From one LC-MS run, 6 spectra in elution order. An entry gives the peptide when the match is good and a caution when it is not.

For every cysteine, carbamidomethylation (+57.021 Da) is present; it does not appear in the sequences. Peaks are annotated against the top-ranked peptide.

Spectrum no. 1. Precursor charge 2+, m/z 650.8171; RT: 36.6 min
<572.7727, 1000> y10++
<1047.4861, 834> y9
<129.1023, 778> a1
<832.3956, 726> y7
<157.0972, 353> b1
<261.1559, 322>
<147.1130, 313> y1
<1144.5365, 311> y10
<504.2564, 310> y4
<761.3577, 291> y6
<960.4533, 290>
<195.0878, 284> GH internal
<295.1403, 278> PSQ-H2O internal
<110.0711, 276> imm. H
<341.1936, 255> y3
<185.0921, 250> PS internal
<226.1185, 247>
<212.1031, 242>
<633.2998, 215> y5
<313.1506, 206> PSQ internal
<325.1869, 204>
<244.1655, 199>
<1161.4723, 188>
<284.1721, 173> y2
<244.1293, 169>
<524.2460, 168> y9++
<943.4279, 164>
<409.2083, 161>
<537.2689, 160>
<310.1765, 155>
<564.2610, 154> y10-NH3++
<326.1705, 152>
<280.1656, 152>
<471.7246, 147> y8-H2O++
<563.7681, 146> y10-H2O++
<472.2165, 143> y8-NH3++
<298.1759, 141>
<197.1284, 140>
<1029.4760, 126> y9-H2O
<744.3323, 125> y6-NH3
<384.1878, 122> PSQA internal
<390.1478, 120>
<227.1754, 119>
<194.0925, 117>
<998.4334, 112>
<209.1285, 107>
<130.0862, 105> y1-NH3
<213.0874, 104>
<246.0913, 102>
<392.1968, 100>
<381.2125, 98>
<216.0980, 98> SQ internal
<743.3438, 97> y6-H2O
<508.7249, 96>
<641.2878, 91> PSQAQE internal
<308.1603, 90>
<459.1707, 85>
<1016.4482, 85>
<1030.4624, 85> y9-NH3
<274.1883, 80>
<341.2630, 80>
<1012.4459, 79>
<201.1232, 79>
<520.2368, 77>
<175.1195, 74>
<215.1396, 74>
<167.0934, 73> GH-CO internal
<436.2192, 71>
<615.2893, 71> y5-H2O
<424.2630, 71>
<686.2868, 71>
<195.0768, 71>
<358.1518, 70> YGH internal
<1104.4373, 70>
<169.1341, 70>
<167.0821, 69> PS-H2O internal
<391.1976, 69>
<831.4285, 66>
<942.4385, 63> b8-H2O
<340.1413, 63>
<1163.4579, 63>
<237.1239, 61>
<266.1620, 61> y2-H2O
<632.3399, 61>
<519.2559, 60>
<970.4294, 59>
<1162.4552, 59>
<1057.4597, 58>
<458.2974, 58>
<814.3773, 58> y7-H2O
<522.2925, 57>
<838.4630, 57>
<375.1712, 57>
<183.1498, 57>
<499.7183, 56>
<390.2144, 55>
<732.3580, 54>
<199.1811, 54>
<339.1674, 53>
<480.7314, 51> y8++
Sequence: (+43.01)-IPSQAQEYGHK 0.99

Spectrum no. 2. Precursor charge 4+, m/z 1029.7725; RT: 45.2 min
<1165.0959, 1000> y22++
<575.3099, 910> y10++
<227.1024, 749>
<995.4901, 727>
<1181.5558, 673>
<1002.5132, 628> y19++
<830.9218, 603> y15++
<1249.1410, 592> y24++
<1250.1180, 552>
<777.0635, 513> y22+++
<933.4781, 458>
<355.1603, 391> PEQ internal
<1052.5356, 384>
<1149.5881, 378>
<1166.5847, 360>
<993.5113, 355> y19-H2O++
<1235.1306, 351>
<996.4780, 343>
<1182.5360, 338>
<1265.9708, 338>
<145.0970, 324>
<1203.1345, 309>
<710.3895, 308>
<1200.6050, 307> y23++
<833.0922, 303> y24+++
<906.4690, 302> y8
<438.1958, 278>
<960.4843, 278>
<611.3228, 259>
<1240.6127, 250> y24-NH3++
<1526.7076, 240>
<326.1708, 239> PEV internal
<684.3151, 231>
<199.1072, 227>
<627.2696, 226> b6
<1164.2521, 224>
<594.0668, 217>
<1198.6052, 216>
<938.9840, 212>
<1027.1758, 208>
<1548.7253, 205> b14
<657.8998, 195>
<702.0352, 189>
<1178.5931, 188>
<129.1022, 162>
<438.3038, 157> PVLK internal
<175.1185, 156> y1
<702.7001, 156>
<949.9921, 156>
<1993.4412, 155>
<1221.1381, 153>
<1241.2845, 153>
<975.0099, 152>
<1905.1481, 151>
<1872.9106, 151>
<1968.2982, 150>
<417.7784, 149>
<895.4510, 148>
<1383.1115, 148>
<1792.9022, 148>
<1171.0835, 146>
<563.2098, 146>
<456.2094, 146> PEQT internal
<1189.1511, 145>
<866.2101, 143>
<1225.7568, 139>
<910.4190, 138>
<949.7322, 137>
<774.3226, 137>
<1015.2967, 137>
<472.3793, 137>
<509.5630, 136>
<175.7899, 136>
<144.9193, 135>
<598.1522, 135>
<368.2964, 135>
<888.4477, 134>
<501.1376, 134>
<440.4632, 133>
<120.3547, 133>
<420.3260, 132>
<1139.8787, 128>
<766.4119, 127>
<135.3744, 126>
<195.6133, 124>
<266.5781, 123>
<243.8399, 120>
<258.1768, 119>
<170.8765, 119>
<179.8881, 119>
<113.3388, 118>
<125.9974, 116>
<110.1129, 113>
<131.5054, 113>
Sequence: GNPEQTPVLKPEEEAPAPEVGASKPEGIDSRPETLHPGR 0.90

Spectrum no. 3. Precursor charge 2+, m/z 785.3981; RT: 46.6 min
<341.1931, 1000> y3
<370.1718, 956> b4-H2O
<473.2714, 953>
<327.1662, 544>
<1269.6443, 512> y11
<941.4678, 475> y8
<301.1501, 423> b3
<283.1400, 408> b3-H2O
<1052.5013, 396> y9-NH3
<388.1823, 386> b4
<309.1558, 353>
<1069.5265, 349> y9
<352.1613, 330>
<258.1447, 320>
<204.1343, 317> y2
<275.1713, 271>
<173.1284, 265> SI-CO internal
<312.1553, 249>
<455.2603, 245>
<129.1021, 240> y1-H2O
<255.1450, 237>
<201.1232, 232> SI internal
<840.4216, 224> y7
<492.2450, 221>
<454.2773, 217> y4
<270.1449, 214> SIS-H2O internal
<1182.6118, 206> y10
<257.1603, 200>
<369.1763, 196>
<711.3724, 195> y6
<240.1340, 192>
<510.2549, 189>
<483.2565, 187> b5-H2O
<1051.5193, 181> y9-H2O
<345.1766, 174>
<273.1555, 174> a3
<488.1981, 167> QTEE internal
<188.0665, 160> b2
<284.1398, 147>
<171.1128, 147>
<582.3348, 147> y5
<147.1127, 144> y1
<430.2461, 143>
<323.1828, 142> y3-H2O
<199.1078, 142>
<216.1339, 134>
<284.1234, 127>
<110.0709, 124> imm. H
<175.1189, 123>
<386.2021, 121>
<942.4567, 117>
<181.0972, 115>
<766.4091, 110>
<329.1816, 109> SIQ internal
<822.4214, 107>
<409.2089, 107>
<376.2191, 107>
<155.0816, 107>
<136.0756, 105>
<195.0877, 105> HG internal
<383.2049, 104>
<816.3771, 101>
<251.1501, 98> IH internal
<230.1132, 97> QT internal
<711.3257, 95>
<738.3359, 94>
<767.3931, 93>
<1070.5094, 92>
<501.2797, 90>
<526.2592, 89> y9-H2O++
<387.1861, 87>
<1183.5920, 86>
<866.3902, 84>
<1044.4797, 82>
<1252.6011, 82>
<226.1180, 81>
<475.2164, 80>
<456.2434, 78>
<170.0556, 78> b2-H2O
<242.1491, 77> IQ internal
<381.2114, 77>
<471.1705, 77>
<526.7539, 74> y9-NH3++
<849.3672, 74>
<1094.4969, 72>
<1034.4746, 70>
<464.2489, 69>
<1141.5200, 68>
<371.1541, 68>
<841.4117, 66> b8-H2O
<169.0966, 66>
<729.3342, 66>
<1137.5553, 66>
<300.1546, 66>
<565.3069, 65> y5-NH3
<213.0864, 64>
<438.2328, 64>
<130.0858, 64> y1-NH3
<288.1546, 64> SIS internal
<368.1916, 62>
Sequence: (+43.01)-GSISIQTEEQIHGK 0.99

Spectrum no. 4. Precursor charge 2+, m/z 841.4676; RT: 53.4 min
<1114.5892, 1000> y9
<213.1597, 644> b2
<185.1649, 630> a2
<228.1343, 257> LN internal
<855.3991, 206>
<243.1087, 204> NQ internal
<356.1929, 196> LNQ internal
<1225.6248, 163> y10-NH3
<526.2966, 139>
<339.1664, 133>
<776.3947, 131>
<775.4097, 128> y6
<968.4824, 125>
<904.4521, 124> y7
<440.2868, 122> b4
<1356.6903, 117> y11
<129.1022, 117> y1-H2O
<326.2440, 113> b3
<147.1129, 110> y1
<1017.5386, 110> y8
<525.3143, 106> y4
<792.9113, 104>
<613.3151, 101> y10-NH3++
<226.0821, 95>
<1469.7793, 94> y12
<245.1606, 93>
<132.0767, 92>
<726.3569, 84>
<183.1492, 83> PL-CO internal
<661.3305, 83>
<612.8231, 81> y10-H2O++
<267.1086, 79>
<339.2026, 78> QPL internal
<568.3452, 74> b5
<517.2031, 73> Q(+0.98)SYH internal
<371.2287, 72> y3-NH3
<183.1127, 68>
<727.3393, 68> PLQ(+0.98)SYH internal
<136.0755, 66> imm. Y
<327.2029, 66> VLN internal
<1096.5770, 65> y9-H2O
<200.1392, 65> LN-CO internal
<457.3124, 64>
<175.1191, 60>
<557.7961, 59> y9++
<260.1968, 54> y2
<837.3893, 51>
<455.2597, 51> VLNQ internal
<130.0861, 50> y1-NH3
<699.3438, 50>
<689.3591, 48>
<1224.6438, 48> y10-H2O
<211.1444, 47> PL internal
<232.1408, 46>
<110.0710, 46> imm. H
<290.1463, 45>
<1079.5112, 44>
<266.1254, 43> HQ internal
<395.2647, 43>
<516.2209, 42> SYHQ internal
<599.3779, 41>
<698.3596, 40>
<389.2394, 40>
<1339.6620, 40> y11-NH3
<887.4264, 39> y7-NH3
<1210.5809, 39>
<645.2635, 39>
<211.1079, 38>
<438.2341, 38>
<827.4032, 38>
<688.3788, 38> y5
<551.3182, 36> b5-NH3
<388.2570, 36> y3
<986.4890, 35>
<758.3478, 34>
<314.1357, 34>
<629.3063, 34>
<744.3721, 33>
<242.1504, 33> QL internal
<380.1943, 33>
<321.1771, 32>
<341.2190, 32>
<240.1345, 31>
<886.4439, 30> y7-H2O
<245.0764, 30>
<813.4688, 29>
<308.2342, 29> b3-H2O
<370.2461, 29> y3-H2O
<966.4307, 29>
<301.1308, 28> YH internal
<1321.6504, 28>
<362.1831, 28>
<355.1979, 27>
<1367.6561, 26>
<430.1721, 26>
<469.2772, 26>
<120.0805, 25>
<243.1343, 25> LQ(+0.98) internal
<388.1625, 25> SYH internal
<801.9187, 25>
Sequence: LVLNQPLQ(+0.98)SYHQLK 0.55; LVLNQPLQSYHQ(+0.98)LK 0.45

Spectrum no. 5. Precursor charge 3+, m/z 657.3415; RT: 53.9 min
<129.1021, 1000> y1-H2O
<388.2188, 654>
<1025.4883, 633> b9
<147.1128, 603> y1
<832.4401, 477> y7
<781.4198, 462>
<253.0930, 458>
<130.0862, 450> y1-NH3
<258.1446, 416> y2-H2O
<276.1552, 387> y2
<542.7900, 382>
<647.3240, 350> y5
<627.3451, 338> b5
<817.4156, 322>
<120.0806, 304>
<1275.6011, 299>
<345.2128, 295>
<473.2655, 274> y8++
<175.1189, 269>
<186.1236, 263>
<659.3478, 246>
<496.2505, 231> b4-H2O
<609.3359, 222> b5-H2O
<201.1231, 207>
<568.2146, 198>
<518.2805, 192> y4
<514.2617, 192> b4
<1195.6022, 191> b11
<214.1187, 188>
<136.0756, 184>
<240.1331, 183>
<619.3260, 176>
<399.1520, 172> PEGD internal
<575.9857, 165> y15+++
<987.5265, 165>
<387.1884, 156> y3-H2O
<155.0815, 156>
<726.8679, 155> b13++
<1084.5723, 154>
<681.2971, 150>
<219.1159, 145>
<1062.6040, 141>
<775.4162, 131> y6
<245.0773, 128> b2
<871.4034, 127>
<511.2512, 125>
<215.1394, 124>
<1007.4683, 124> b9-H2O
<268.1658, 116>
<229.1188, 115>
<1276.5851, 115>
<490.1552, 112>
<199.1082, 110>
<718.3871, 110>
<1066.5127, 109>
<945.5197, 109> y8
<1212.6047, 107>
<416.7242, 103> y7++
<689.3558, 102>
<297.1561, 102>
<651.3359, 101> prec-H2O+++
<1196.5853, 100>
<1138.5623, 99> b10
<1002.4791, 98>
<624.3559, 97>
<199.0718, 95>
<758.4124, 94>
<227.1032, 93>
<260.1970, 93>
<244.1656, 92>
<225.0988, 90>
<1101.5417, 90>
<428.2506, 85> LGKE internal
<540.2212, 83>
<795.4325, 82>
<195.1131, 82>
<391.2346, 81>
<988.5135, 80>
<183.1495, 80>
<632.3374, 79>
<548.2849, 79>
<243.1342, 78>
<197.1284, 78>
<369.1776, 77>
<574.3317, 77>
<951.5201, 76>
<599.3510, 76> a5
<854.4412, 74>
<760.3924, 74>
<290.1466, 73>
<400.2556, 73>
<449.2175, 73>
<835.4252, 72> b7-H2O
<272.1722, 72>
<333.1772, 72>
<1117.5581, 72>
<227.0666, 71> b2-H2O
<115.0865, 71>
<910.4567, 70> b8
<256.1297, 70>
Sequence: EDLRLPEGDLGKEIEQ(+0.98)K 0.99

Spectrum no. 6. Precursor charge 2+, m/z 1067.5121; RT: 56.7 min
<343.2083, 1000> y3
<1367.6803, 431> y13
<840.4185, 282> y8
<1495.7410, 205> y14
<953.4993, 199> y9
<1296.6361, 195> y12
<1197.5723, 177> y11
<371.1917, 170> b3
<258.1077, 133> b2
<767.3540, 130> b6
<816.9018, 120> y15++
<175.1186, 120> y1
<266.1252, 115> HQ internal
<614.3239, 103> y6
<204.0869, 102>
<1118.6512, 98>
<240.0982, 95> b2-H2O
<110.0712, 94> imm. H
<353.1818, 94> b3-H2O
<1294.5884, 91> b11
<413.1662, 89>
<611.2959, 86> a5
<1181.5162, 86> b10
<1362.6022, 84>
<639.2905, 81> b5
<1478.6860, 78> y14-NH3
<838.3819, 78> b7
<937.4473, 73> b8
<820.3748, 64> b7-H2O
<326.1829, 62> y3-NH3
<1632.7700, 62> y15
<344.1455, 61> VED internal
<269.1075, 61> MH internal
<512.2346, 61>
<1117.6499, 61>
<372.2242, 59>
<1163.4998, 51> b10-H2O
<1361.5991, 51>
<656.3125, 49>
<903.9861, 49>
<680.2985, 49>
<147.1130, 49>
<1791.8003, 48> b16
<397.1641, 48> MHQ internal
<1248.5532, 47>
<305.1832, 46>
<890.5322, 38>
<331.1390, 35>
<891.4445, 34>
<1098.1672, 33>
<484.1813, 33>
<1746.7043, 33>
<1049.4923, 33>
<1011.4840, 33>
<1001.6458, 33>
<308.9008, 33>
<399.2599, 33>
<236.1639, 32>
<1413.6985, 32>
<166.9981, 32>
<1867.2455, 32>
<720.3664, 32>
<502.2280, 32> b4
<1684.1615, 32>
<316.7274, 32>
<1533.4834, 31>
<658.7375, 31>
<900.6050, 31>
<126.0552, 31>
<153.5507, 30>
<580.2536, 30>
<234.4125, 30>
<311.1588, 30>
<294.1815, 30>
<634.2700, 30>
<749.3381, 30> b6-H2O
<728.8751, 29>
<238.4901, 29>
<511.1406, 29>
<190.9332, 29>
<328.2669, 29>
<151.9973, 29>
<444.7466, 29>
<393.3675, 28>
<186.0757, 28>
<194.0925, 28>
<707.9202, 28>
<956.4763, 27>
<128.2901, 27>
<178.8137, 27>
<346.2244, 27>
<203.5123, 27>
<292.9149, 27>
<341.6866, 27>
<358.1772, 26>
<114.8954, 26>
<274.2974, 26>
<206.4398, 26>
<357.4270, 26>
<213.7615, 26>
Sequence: EQLMHQAVEDLPEGVDPAR 0.99

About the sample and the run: Sample source (organism): Homo sapiens. The sample: clinical group: histologically normal; time: adult; material: prostate; extract: basic reversed-phase peptide fractionation; method: basic reversed-phase fractionation, LTQ Orbitrap Elite; fraction: 21. Proteins were cut into peptides with trypsin. Fragmentation = HCD.